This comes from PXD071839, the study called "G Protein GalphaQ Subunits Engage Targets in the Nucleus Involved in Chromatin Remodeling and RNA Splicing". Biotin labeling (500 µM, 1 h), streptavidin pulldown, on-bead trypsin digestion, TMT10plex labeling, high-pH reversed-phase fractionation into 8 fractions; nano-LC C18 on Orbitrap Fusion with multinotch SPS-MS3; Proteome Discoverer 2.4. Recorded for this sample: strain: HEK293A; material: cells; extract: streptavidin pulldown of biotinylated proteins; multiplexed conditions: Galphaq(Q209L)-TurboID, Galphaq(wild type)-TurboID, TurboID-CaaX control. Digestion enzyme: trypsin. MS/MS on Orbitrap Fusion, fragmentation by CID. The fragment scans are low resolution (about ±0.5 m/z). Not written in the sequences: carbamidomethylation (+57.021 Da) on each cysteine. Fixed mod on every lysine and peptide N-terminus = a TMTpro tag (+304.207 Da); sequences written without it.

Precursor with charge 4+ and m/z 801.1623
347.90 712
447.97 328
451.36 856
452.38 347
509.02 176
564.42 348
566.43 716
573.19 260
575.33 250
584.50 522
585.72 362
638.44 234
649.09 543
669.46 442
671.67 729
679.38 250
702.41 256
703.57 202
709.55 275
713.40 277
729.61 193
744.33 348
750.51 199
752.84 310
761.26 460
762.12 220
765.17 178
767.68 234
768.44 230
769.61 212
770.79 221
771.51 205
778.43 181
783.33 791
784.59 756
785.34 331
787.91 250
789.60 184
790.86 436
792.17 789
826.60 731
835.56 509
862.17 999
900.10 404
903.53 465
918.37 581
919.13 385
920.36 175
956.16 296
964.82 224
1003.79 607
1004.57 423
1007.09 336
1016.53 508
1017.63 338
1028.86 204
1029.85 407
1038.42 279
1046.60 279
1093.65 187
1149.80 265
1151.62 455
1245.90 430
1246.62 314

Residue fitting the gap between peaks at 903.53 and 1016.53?
The gap equals 113.00 and corresponds to leucine or isoleucine (L/I), which has a residue mass of 113.08.

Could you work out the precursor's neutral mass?
3200.620 Da. Working: subtract the proton mass 1.00728 from the m/z, then multiply by 4.

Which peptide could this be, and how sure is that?
SIVEGIIEEEEEDEEGSESISKR [confident, 99%]

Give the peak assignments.
y(3)^2+ (347.90), y(5)^2+ (447.97), y(8)^2+ (584.50), y(10)^2+ (713.40), y(16)^3+ (729.61), y(11)^2+ (770.79), y(4)-H2O (789.60), y(12)^2+ (835.56), y(13)^2+ or y(21)^3+ (900.10), b(6) (903.53), y(14)^2+ (964.82), b(7) (1016.53), b(7) isotope (1017.63), y(15)^2+ (1028.86), b(16)^2+ (1046.60), y(16)^2+ or y(7)-NH3 (1093.65)

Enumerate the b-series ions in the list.
b6, b7 and b16.

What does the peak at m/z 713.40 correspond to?
m/z 713.40 is y(10)^2+: the last 10 residues (EEGSESISKR), charge 2+.